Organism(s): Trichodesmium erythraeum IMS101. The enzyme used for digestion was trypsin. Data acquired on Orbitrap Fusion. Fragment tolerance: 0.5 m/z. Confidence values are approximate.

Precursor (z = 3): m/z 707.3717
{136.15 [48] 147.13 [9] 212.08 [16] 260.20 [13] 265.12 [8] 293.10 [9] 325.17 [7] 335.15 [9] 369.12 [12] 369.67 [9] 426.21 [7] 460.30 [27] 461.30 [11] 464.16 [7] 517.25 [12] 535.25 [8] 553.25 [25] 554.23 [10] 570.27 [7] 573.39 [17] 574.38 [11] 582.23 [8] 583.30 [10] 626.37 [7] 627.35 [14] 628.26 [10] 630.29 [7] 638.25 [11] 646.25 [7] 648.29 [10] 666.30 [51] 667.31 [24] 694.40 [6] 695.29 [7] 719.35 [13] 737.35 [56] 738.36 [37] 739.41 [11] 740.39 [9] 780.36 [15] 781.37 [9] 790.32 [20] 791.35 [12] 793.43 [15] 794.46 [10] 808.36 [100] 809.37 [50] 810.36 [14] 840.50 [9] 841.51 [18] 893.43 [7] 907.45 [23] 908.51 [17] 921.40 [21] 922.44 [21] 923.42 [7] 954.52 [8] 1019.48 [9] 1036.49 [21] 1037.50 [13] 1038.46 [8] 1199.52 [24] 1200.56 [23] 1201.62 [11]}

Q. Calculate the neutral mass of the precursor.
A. In daltons, 2119.093, from (m/z − 1.00728) × 3.

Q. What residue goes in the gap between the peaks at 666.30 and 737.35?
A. The spacing comes out at 71.05. That corresponds to alanine (A), residue mass 71.04.

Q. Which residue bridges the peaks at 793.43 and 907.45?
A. The match is asparagine (N): gap 114.02, residue mass 114.04.

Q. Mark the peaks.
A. 147.13 is y1; 260.20 is y2; 460.30 is y4; 573.39 is y5; 793.43 is y7; 907.45 is y8; 1036.49 is y9; 1199.52 is y10; 841.51 is y16 2+; 553.25 is b6; 666.30 is b7; 737.35 is b8; 369.67 is b8 2+; 808.36 is b9; 921.40 is b10; 1019.48 is y9-NH3; 535.25 is b6-H2O; 790.32 is b9-H2O; 638.25 is a7; 780.36 is a9; 893.43 is a10; 136.15 is Imm-Y; 554.23 is b6 M+1; 667.31 is b7 M+1; 791.35 is b9-H2O M+1; 809.37 is b9 M+1; 908.51 is y8 M+1; 1037.50 is y9 M+1

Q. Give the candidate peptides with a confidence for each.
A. HTEAGGLAAIYENGYISILK (99%)